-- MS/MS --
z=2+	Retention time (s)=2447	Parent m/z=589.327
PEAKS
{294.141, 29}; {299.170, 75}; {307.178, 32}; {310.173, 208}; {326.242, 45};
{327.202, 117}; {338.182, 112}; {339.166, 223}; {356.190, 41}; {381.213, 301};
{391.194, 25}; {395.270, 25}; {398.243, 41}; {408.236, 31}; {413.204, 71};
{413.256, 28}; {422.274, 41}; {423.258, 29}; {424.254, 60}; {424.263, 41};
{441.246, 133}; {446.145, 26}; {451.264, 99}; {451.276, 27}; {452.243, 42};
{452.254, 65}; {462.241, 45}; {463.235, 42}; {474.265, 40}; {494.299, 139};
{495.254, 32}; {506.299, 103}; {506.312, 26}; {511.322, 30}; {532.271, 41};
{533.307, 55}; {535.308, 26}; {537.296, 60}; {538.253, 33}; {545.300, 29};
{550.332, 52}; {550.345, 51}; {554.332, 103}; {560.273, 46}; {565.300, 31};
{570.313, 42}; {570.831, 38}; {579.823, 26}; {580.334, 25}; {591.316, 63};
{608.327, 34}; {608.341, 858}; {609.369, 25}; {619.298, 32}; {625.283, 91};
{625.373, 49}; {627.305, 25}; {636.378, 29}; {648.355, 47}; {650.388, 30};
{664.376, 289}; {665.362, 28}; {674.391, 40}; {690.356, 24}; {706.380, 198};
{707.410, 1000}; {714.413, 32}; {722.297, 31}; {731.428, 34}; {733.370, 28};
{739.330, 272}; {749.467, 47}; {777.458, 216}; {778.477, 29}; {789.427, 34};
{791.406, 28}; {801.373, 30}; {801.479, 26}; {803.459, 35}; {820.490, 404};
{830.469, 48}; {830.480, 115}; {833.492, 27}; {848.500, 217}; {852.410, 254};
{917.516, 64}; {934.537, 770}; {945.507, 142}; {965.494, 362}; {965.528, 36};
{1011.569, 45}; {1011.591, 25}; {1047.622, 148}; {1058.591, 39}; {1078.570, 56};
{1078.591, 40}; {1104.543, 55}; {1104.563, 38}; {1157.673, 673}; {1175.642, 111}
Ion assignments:
| m/z | ion |
|---|---|
| 538.253 | y4 |
| 625.283 | y5 +S |
| 739.330 | y6 +N |
| 852.410 | y7 +L |
| 965.494 | y8 +L |
| 1078.570 | y9 +I |
| 326.242 | b3 +VIL |
| 722.297 | y6-NH3 |
Call: VILLNSDEFK - strong
Chemical formula: C54H88N12O17 | Monoisotopic mass: 1176.6390 Da | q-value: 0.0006 | Order not fixed by the main ion series: D7-K10
Likely co-fragmented peptide: QINLVNIAYK, charge 2, m/z 588.34; its peaks: b3 356.190, y3 381.213, y4 494.299, y5 608.341, y6 707.410, y7 820.490, y8 934.537, y9 1047.622

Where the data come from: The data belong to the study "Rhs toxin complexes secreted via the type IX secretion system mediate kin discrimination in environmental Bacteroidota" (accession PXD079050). The biological material was derived from Chryseobacterium nematophagum. Sample conditions: material: culture supernatant (secreted proteins); genotype: wild type; time: overnight culture; extract: TCA precipitation. Digestion enzyme: trypsin. Data were collected on timsTOF HT.